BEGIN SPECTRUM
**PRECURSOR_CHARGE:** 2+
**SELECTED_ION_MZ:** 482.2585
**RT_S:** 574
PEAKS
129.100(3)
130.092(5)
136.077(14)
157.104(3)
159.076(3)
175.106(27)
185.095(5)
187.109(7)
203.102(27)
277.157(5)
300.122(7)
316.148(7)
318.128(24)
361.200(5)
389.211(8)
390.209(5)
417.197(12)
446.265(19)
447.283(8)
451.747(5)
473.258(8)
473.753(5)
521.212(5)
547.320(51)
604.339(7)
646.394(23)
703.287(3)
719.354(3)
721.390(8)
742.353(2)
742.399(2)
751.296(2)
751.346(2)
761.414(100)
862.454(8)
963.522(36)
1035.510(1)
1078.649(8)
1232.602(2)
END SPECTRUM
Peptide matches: {"TTDVTGTLR": 0.99}
Modified residues: none
Molecular formula: C39H70N12O16
Theoretical neutral mass: 962.5033 Da
Mass error: -0.9 ppm
Bond coverage: 5 of 8
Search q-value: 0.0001
Neutral mass: 962.502 Da
Residues the ladder does not order: G6-R9
Explained peaks:
  761.41 y7
  547.32 y5
  203.10 b2
  175.11 a2
  318.13 b3
  646.39 y6
  446.27 y4
  417.20 b4
  473.26 precursor-H2O^2
  862.45 y8
  300.12 b3-H2O
  316.15 TDV internal
  185.10 b2-H2O
  473.75 precursor-NH3^2
  159.08 TG internal

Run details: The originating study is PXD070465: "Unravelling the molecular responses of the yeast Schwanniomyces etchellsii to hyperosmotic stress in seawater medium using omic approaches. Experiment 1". Sample conditions: organism: Schwanniomyces etchellsii; strain: CECT 11406; material: yeast cells. Enzyme: trypsin. Data acquired on TripleTOF 6600+.